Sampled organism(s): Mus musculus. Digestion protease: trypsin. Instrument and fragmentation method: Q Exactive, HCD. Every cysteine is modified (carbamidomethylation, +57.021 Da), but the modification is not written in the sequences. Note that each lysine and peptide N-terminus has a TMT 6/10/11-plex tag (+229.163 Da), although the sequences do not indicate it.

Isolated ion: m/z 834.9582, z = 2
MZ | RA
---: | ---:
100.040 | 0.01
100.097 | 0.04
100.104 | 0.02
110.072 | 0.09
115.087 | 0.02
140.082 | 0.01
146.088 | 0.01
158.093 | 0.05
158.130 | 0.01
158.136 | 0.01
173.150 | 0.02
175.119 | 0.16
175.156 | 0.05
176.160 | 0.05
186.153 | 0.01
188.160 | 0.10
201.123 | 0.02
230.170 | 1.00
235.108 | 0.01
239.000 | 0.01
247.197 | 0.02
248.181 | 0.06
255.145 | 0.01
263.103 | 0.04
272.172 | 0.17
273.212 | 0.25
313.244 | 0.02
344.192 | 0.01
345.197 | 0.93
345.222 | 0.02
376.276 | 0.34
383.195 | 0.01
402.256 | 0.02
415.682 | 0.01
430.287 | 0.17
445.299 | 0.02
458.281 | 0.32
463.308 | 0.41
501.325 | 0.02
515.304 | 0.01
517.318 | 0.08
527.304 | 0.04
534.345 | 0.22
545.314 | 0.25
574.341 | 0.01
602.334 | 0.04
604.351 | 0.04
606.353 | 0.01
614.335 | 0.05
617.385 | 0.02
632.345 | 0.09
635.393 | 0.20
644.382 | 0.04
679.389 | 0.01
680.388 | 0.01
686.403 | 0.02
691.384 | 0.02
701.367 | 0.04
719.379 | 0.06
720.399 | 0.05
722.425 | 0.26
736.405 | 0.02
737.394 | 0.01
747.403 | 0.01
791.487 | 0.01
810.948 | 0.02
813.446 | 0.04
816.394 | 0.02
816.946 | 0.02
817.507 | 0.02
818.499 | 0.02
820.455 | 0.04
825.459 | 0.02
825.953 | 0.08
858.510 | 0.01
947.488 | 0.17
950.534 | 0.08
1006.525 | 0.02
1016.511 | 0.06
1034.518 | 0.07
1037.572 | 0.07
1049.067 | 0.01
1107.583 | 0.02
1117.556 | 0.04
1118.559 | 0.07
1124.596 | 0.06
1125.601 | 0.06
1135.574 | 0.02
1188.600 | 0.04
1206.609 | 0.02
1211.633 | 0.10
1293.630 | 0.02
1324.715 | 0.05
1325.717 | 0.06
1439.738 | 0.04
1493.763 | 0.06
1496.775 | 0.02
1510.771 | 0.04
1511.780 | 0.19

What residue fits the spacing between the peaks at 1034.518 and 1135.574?
Peak-to-peak difference 101.056; matches threonine (T), residue mass 101.048.

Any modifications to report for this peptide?
Modifications to report: none.

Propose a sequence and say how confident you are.
DLSSSDLSTASK (secure)

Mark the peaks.
201.123 -> int(LS); 230.170 -> whole tag; 345.197 -> b1; 376.276 -> y1; 430.287 -> a2; 445.299 -> y2-18; 458.281 -> b2; 463.308 -> y2; 517.318 -> a3; 527.304 -> b3-18; 534.345 -> y3; 545.314 -> b3; 604.351 -> a4; 614.335 -> b4-18; 617.385 -> y4-18; 632.345 -> b4; 635.393 -> y4; 691.384 -> a5; 701.367 -> b5-18; 719.379 -> b5; 722.425 -> y5; 816.394 -> b6-18; 825.953 -> p-18^2; 947.488 -> b7; 950.534 -> y7; 1006.525 -> a8; 1016.511 -> b8-18; 1034.518 -> b8; 1037.572 -> y8; 1107.583 -> y9-17; 1117.556 -> b9-18; 1124.596 -> y9; 1125.601 -> y9 13C; 1135.574 -> b9; 1188.600 -> b10-18; 1206.609 -> b10; 1211.633 -> y10; 1293.630 -> b11; 1324.715 -> y11; 1325.717 -> y11 13C

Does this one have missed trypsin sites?
Zero.